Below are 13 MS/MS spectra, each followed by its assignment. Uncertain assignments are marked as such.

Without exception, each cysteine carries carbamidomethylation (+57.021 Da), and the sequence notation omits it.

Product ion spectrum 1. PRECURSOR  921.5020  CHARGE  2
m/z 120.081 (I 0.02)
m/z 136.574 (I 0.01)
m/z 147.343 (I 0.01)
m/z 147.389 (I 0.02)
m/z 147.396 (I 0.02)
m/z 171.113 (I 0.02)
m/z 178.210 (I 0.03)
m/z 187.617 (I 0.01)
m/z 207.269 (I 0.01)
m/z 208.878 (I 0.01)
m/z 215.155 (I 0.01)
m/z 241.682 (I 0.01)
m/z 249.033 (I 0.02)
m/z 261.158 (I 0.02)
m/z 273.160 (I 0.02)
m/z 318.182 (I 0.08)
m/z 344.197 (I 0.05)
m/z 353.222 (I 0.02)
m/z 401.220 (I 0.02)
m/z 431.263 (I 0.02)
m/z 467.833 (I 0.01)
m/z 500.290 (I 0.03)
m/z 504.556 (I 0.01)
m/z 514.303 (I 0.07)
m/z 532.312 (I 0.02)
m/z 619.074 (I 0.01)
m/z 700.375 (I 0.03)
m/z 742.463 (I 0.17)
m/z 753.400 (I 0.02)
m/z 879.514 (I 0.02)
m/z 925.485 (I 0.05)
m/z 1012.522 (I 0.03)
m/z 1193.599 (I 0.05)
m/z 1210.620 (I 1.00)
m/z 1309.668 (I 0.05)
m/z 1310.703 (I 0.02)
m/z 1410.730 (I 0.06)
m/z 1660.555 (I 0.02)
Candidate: AVFLTVPTSPQPNSNLR selected as M+1 (confidence 99%)
Theoretical neutral mass: 1839.9843 Da | Residues whose order the peaks leave open: A1-V2, P7-T8, P10-Q11, P12-R17
Peak annotations: 700.375 (y(6)), 925.485 (y(8)), 1012.522 (y(9)), 1210.620 (y(11)), 1309.668 (y(12)), 1410.730 (y(13)), 171.113 (b(2)), 318.182 (b(3)), 431.263 (b(4)), 532.312 (b(5)), 1193.599 (y(11)-NH3), 753.400 (y(14)-H2O 2+), 514.303 (b(5)-H2O), 261.158 (internal-FL), 120.081 (imm F)

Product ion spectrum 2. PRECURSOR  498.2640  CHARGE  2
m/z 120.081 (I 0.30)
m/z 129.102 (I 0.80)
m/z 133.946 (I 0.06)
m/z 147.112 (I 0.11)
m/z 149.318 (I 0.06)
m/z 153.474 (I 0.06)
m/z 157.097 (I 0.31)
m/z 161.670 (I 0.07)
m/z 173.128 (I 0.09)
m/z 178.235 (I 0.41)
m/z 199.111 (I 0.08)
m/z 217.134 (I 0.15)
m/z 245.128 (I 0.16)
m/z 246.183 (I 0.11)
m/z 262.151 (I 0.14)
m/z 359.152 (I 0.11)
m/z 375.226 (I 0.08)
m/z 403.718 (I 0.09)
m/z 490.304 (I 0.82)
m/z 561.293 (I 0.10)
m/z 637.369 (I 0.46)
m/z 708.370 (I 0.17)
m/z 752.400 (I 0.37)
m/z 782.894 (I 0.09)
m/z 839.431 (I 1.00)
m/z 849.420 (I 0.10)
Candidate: [Carbamyl]-LSDFPFVK (confidence 85%)
Theoretical neutral mass: 994.5124 Da | Error: +1.1 ppm | Residues whose order the peaks leave open: P5-F6
Peak annotations: 147.112 (y(1)), 246.183 (y(2)), 490.304 (y(4)), 637.369 (y(5)), 752.400 (y(6)), 839.431 (y(7)), 157.097 (b(1)), 359.152 (b(3)), 849.420 (b(7)), 129.102 (a(1)), 217.134 (internal-FP-CO), 245.128 (internal-FP), 120.081 (imm F)

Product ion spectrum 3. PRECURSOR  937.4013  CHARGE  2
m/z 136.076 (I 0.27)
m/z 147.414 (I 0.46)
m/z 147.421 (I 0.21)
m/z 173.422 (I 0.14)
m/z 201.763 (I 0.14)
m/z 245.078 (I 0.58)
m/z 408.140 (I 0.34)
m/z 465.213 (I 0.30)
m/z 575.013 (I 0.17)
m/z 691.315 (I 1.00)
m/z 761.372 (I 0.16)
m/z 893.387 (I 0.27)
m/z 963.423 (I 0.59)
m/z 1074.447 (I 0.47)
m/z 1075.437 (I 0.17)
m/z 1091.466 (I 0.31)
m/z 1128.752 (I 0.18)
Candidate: DEYFN[Deamidated]LQASNPEGCTK (confidence 80%); else DEYFNLQASNPEGCTK selected as M+1 (confidence 5%)
A deamidated peptide is hard to tell from a heavier isotope of the unmodified one.
Peak annotations (best match): 465.213 (y(4)), 691.315 (y(6)), 963.423 (y(9)), 245.078 (b(2)), 408.140 (b(3)), 1074.447 (y(10)-NH3), 136.076 (imm Y)

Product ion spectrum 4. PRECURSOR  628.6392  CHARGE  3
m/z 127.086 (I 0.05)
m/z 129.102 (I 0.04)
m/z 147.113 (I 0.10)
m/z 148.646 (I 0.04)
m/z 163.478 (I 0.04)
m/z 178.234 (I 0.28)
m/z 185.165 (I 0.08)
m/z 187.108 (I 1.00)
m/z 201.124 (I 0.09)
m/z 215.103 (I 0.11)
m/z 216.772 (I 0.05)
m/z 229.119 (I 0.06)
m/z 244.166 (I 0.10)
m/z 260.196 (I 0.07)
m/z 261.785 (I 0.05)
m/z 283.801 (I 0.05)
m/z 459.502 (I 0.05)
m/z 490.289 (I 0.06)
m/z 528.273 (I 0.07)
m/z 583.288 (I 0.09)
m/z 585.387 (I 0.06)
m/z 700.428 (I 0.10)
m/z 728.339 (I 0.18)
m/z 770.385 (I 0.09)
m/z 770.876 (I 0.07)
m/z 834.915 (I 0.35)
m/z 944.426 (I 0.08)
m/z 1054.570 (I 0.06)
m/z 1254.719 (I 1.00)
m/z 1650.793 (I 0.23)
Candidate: DVEETQTNHEPLTELK selected as M+1 (confidence 90%)
Theoretical neutral mass: 1881.8956 Da | Residues whose order the peaks leave open: D1-V2, E4-E10, P11-L12, T13-E14
Peak annotations: 147.113 (y(1)), 260.196 (y(2)), 490.289 (y(4)), 700.428 (y(6)), 770.385 (y(13) 2+), 834.915 (y(14) 2+), 215.103 (b(2)), 129.102 (y(1)-H2O), 1650.793 (y(14)-H2O), 187.108 (a(2)), 201.124 (internal-VE-CO), 229.119 (internal-VE)

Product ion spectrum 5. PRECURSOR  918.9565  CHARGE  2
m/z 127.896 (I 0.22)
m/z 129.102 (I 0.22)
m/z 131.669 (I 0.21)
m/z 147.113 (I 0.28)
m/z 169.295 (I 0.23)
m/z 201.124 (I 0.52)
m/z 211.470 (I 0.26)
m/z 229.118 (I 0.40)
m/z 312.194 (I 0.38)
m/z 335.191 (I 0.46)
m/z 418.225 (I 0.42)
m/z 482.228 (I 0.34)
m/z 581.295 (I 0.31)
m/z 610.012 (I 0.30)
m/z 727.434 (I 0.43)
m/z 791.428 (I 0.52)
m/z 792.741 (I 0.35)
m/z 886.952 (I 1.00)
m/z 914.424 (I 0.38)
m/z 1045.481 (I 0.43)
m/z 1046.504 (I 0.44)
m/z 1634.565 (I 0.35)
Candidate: DILGYHTNMPIVM[Oxidation]STK selected as M+1 (confidence 90%)
Theoretical neutral mass: 1834.8957 Da | Residues whose order the peaks leave open: D1-I2, L3-N8, P10-I11, S14-T15
Peak annotations: 147.113 (y(1)), 335.191 (y(3)), 482.228 (y(4)), 581.295 (y(5)), 791.428 (y(7)), 229.118 (b(2)), 914.424 (b(8)), 1045.481 (b(9)), 129.102 (y(1)-H2O), 727.434 (y(7)-CH4SO), 201.124 (a(2))

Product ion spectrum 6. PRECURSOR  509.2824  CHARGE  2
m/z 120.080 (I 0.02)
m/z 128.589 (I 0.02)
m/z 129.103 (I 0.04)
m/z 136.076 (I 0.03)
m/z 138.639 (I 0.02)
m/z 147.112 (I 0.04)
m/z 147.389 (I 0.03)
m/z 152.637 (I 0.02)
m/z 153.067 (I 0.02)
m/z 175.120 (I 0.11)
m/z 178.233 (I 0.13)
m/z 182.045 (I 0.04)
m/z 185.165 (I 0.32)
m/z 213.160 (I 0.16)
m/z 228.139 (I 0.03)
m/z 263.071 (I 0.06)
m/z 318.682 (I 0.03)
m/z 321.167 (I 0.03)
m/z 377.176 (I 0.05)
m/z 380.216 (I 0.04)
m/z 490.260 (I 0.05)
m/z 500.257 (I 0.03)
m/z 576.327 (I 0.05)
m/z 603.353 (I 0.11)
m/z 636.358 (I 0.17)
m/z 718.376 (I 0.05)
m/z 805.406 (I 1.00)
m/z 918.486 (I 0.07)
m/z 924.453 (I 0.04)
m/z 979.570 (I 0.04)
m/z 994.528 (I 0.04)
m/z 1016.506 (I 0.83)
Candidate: VLSDLLSDR (confidence 99%)
Theoretical neutral mass: 1016.5502 Da | Error: +0.0 ppm | Residues whose order the peaks leave open: S7-D8
Peak annotations: 175.120 (y(1)), 377.176 (y(3)), 490.260 (y(4)), 603.353 (y(5)), 718.376 (y(6)), 805.406 (y(7)), 918.486 (y(8)), 213.160 (b(2)), 185.165 (a(2))

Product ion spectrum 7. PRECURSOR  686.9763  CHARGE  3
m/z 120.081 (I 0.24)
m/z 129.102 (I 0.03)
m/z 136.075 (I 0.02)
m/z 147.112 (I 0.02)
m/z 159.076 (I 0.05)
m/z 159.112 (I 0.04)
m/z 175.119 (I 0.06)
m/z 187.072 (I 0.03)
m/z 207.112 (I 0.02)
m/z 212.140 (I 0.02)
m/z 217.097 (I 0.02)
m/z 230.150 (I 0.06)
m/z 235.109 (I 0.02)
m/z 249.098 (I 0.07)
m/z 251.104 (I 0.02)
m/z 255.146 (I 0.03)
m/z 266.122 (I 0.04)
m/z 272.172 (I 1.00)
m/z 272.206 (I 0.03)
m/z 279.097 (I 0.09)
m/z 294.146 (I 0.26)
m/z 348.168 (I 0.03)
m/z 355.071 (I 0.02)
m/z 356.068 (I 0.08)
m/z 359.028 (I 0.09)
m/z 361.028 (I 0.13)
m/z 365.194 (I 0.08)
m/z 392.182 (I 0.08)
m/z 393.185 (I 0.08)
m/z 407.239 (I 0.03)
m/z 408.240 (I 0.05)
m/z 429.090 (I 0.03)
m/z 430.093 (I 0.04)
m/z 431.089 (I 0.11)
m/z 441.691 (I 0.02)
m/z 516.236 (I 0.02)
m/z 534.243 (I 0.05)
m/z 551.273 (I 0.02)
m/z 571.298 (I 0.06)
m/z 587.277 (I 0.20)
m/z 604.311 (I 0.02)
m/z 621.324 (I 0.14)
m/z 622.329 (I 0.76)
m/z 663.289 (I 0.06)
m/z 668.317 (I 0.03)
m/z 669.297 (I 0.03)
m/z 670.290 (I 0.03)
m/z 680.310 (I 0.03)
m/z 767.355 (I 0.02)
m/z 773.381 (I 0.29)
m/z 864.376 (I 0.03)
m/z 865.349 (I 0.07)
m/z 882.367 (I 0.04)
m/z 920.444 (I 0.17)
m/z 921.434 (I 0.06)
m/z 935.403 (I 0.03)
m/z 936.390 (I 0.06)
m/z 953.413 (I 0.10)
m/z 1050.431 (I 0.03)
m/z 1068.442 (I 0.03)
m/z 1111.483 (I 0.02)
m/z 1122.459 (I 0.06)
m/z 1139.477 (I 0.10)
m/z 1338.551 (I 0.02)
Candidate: unassigned

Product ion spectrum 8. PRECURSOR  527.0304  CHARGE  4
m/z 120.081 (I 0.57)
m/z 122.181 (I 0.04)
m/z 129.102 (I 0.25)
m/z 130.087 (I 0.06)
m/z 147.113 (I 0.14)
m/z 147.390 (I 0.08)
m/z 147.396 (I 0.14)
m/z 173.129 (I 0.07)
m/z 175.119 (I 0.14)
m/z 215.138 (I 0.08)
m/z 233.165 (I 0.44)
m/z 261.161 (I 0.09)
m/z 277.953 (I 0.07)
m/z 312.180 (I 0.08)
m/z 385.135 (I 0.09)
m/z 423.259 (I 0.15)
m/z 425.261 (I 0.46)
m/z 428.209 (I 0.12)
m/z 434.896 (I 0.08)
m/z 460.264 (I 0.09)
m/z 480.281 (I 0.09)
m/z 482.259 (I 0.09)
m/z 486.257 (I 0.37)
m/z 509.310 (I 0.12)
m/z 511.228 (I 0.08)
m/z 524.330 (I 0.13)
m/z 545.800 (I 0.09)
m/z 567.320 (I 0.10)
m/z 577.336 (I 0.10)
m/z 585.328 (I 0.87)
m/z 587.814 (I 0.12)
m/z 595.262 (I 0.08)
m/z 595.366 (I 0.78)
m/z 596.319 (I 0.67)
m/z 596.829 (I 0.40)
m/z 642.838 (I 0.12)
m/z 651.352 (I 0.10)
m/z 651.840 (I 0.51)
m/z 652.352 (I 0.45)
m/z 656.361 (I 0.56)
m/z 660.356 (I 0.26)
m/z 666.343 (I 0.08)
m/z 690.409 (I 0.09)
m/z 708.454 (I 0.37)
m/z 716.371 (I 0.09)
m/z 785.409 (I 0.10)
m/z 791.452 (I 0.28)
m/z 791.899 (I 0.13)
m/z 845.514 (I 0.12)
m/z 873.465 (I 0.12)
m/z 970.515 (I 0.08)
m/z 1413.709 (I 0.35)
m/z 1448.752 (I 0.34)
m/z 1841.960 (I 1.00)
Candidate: KLEDVAEQTMNHLAVIHR selected as M+1 (confidence 99%)
Theoretical neutral mass: 2103.0895 Da | Residues whose order the peaks leave open: K1-D4
Peak annotations: 175.119 (y(1)), 312.180 (y(2)), 425.261 (y(3)), 524.330 (y(4)), 595.366 (y(5)), 708.454 (y(6)), 845.514 (y(7)), 423.259 (y(7) 2+), 480.281 (y(8) 2+), 545.800 (y(9) 2+), 596.319 (y(10) 2+), 660.356 (y(11) 2+), 1448.752 (y(12)), 486.257 (b(4)), 585.328 (b(5)), 656.361 (b(6)), 785.409 (b(7)), 587.814 (y(10)-NH3 2+), 651.352 (y(11)-H2O 2+), 651.840 (y(11)-NH3 2+), 716.371 (y(12)-NH3 2+), 567.320 (b(5)-H2O)

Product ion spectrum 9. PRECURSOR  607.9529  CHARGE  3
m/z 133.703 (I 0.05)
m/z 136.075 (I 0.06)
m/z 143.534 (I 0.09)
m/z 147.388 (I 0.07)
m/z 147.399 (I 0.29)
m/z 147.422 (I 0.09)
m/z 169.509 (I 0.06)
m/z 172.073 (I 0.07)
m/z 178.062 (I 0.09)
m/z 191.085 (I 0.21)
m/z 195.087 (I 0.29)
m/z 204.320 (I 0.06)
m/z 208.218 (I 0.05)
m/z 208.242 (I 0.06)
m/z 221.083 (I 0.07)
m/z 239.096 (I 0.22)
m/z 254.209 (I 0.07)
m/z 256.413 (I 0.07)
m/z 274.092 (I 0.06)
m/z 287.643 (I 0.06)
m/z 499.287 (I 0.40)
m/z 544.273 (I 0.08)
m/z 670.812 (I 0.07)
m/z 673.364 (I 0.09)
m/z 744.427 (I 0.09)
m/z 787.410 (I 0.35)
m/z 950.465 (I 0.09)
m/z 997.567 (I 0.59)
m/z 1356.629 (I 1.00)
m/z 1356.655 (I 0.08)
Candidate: GHNGVPN[Deamidated]GHYNAEALNR selected as M+1 (confidence 75%); else GHN[Deamidated]GVPNGHYNAEALNR selected as M+1 (confidence 10%)
Peak annotations (best match): 673.364 (y(6)), 787.410 (y(7)), 950.465 (y(8)), 544.273 (y(9) 2+), 1356.629 (y(12)), 195.087 (b(2)), 136.075 (imm Y)

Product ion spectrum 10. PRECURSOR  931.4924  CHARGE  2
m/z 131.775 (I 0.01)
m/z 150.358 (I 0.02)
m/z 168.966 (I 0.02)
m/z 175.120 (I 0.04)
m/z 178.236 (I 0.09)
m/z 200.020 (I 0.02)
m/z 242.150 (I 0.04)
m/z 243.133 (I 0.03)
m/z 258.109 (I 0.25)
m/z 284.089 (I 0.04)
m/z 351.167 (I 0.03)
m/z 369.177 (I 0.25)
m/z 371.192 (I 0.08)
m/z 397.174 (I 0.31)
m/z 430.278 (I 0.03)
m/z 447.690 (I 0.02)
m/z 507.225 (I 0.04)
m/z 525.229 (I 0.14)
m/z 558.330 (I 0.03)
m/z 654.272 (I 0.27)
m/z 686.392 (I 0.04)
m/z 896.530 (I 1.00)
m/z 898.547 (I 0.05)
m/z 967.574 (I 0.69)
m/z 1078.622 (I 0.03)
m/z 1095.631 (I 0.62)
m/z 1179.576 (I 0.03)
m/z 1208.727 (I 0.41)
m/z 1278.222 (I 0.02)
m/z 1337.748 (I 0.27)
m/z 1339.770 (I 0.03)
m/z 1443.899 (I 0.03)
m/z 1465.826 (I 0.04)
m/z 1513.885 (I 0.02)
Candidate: EN[Ammonia-loss]GIQELQAPLQQAALR (confidence 70%)
Peak annotations: 175.120 (y(1)), 430.278 (y(4)), 558.330 (y(5)), 686.392 (y(6)), 896.530 (y(8)), 967.574 (y(9)), 1095.631 (y(10)), 1208.727 (y(11)), 1337.748 (y(12)), 1465.826 (y(13)), 284.089 (b(3)), 397.174 (b(4)), 525.229 (b(5)), 654.272 (b(6)), 1078.622 (y(10)-NH3), 507.225 (b(5)-H2O), 369.177 (a(4)), 242.150 (internal-IQ), 243.133 (internal-EL), 258.109 (internal-QE), 371.192 (internal-IQE)

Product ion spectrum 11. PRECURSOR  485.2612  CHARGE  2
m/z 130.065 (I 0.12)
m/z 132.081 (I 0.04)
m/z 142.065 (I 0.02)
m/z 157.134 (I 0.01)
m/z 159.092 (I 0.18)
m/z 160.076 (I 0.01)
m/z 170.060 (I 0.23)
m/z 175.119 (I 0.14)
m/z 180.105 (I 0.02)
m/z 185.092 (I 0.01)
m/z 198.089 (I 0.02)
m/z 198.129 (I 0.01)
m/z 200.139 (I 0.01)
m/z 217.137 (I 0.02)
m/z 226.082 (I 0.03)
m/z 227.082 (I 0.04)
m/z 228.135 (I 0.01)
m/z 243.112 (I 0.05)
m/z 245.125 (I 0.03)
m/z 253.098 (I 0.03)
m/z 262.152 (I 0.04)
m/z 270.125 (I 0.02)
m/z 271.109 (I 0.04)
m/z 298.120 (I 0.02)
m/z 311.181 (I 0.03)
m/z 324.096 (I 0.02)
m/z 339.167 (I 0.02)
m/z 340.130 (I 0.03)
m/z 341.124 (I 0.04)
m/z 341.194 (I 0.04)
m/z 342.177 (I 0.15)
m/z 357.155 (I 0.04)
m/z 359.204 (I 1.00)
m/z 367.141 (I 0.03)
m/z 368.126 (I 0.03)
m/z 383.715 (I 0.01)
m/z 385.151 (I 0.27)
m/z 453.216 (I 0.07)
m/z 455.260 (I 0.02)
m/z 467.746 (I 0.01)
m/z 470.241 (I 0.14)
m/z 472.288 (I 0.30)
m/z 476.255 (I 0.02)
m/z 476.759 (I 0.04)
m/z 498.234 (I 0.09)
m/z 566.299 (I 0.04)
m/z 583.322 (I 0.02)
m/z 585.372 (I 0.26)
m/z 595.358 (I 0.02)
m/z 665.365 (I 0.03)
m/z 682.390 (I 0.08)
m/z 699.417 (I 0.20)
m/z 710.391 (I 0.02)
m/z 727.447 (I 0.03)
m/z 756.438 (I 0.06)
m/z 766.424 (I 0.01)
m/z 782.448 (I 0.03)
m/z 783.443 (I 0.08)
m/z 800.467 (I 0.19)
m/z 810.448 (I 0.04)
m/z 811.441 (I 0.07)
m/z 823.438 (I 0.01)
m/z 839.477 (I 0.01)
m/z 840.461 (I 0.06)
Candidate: none found

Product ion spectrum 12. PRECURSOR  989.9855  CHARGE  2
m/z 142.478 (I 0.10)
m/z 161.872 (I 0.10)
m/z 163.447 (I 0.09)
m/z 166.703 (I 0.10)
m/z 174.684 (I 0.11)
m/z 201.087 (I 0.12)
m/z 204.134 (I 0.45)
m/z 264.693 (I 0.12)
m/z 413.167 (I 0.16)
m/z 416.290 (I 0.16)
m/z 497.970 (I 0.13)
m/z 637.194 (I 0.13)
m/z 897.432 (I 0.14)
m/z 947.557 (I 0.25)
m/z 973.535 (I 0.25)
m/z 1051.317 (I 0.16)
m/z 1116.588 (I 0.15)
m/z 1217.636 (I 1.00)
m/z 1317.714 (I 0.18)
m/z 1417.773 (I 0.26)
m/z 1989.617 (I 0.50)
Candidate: EAETMTVTEQNLSELVGK (confidence 90%)
Theoretical neutral mass: 1977.9565 Da | Error: -0.0 ppm | Residues whose order the peaks leave open: E1-A2, E3-V7, E9-E14, L15-V16, G17-K18
Peak annotations: 204.134 (y(2)), 416.290 (y(4)), 1116.588 (y(10)), 1217.636 (y(11)), 201.087 (b(2)), 413.167 (b(4)-H2O)

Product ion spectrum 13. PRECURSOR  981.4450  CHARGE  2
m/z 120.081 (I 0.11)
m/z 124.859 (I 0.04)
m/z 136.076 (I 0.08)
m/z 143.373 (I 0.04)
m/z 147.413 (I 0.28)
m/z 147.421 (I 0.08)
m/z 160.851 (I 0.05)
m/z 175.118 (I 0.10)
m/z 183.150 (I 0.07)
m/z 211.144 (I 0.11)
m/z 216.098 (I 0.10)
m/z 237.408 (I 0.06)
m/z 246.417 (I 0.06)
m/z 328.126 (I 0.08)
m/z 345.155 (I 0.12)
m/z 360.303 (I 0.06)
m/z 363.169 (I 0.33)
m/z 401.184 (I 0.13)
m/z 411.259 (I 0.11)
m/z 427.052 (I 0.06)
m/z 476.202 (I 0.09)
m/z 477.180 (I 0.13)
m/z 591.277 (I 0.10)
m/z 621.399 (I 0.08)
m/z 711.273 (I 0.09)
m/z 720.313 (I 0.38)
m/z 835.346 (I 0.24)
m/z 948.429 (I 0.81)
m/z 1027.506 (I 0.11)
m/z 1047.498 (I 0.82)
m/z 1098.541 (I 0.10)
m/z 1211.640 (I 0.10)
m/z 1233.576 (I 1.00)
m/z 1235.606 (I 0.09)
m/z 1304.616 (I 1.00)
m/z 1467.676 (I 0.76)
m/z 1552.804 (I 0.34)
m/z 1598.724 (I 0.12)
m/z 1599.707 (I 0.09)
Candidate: QSFMYAWVLDETGEER selected as M+1 (confidence 99%)
Theoretical neutral mass: 1959.8673 Da | Residues whose order the peaks leave open: Q1-S2, T12-E15
Peak annotations: 175.118 (y(1)), 591.277 (y(5)), 720.313 (y(6)), 835.346 (y(7)), 948.429 (y(8)), 1047.498 (y(9)), 1233.576 (y(10)), 1304.616 (y(11)), 1467.676 (y(12)), 1598.724 (y(13)), 216.098 (b(2)), 363.169 (b(3)), 345.155 (b(3)-H2O), 476.202 (b(4)-H2O), 477.180 (b(4)-NH3), 711.273 (b(6)-NH3), 120.081 (imm F), 136.076 (imm Y)

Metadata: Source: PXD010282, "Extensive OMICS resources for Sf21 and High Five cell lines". Organisms in this study: Spodoptera frugiperda and Trichoplusia ni. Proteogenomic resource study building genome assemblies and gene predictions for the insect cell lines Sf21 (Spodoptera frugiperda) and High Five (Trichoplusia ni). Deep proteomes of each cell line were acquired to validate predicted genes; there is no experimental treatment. Proteolysis was carried out with trypsin. Fragment m/z values are singly charged equivalents where a charge could be assigned, and as recorded otherwise.